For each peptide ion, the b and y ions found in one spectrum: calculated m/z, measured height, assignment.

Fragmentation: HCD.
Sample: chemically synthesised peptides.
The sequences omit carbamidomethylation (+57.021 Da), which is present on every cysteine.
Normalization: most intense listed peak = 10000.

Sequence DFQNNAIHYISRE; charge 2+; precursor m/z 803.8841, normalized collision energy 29
148.060 = 85 [y_1] | 263.103 = 485 [b_2] | 304.162 = 152 [y_2] | 391.194 = 1133 [y_3] | 402.704 = 144 [y_6++] | 494.764 = 57 [y_8++] |
504.278 = 1148 [y_4] | 505.204 = 222 [b_4] | 551.786 = 167 [y_9++] | 608.807 = 507 [y_10++] | 619.247 = 252 [b_5] | 667.341 = 2031 [y_5] |
672.836 = 817 [y_11++] | 690.284 = 979 [b_6] | 730.357 = 348 [b_12++] | 746.371 = 852 [y_12++] | 804.400 = 10000 [y_6] | 917.484 = 1332 [y_7] |
940.427 = 509 [b_8] | 988.521 = 886 [y_8] | 1102.564 = 586 [y_9] | 1103.490 = 405 [b_9] | 1216.607 = 942 [y_10] | 1344.666 = 103 [y_11]

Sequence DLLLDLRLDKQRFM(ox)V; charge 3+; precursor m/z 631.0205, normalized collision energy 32
118.086 = 229 [y_1] | 229.118 = 5210 [b_2] | 342.202 = 1703 [b_3] | 604.832 = 160 [y_9++] | 661.374 = 4714 [y_10++] | 662.385 = 749 [b_11++] |
718.888 = 5107 [y_11++] | 775.430 = 9980 [y_12++] | 824.445 = 842 [y_6] | 831.972 = 10000 [y_13++] | 839.499 = 402 [b_7]

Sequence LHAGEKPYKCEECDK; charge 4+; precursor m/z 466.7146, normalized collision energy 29
147.113 = 1194 [y_1] | 251.150 = 5962 [b_2] | 262.140 = 440 [y_2] | 318.677 = 267 [b_6++] | 322.187 = 1172 [b_3] | 379.209 = 645 [b_4] |
410.171 = 4573 [y_9+++] | 420.647 = 666 [y_6++] | 422.170 = 1213 [y_3] | 448.735 = 126 [b_8++] | 452.869 = 214 [y_10+++] | 481.563 = 153 [b_12+++] |
484.694 = 986 [y_7++] | 508.251 = 2097 [b_5] | 514.890 = 1049 [y_12+++] | 538.569 = 8149 [y_13+++] | 551.213 = 1144 [y_4] | 566.226 = 1964 [y_8++] |
573.248 = 497 [b_14+++] | 584.256 = 7993 [y_14+++] | 614.752 = 10000 [y_9++] | 636.346 = 581 [b_6] | 678.800 = 583 [y_10++] | 680.256 = 984 [y_5] |
743.321 = 480 [y_11++] | 771.832 = 1042 [y_12++] | 807.350 = 831 [y_13++] | 840.286 = 1960 [y_6] | 968.381 = 997 [y_7] | 1131.445 = 448 [y_8] |
1228.497 = 221 [y_9]

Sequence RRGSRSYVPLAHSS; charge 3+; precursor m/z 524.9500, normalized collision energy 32
106.050 = 482 [y_1] | 193.082 = 867 [y_2] | 307.186 = 204 [b_5++] | 330.141 = 843 [y_3] | 437.227 = 156 [y_8++] | 481.768 = 659 [b_8++] |
586.836 = 1212 [b_10++] | 622.355 = 10000 [b_11++] | 690.884 = 1087 [b_12++] | 708.871 = 209 [y_13++] | 873.446 = 311 [y_8]

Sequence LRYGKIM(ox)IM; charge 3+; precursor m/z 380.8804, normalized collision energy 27
150.058 = 10000 [y_1] | 263.142 = 626 [y_2] | 270.192 = 1052 [b_2] | 366.232 = 1709 [b_6++] | 439.749 = 8682 [b_7++] | 490.277 = 860 [b_4] |
496.292 = 4695 [b_8++] | 618.372 = 1698 [b_5] | 731.456 = 1711 [b_6] | 878.492 = 740 [b_7]

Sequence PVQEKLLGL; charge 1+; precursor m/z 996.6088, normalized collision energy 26
325.187 = 740 [b_3] | 454.230 = 1132 [b_4] | 543.386 = 591 [y_5] | 582.325 = 3079 [b_5] | 695.409 = 5698 [b_6] | 800.488 = 457 [y_7] |
808.493 = 10000 [b_7] | 865.514 = 2856 [b_8]

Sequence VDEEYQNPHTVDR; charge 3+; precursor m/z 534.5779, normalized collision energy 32
175.119 = 1842 [y_1] | 215.103 = 4094 [b_2] | 290.146 = 868 [y_2] | 314.164 = 1432 [y_5++] | 344.145 = 816 [b_3] | 362.690 = 1422 [y_6++] |
389.214 = 994 [y_3] | 419.712 = 1163 [y_7++] | 473.188 = 268 [b_4] | 483.741 = 983 [y_8++] | 490.262 = 2644 [y_4] | 565.273 = 3953 [y_9++] |
627.321 = 1334 [y_5] | 629.794 = 1797 [y_10++] | 636.251 = 110 [b_5] | 694.315 = 2070 [y_11++] | 724.374 = 10000 [y_6] | 751.829 = 3384 [y_12++] |
838.417 = 4307 [y_7] | 966.475 = 1742 [y_8] | 1129.538 = 1010 [y_9] | 1213.512 = 119 [b_10] | 1258.581 = 167 [y_10]

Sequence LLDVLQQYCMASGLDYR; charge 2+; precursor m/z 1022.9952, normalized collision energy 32
175.119 = 2695 [y_1] | 227.175 = 991 [b_2] | 338.182 = 10000 [y_2] | 342.202 = 7720 [b_3] | 441.271 = 2976 [b_4] | 453.209 = 985 [y_3] |
710.347 = 3093 [y_6] | 781.384 = 2722 [y_7] | 912.424 = 2150 [y_8] | 1072.455 = 3635 [y_9] | 1235.518 = 6685 [y_10] | 1363.577 = 5791 [y_11] |
1491.635 = 4343 [y_12] | 1604.720 = 1383 [y_13]

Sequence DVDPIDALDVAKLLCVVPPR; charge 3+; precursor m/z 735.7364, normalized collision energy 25
215.103 = 2927 [b_2] | 330.130 = 1417 [b_3] | 369.224 = 1729 [y_3] | 468.293 = 434 [y_4] | 683.897 = 654 [y_12++] | 727.392 = 1536 [y_6] |
740.439 = 723 [y_13++] | 775.958 = 692 [y_14++] | 833.471 = 3318 [y_15++] | 840.476 = 381 [y_7] | 890.013 = 726 [y_16++] | 938.540 = 7905 [y_17++] |
996.053 = 10000 [y_18++]